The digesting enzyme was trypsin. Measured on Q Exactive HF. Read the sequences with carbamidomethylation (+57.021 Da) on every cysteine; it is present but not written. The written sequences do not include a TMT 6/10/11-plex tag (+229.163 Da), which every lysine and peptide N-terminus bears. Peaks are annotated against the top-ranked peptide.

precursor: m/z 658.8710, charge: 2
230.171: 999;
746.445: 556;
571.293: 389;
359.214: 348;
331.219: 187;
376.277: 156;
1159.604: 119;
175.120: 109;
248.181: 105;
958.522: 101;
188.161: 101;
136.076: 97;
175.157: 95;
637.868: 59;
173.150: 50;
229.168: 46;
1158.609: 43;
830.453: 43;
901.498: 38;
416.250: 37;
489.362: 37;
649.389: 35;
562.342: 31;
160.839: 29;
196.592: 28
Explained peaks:
376.277 y_1+ +K
489.362 y_2+ +L
649.389 y_3+ +C
746.445 y_4+ +P
958.522 y_6+ +PD
359.214 b_1+ +E
571.293 b_3+ +PD
331.219 a_1+
230.171 tag ion
Candidate: EPDPCLK - probable, 95%
Modified residues: only the fixed ones | Formula: C52[13C]8H99N11[15N]2O17S | Mass error: +4.8 ppm | Explained intensity: 73% | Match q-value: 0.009 | Observed mass: 1315.727 Da | Residues the ladder does not order: P2-D3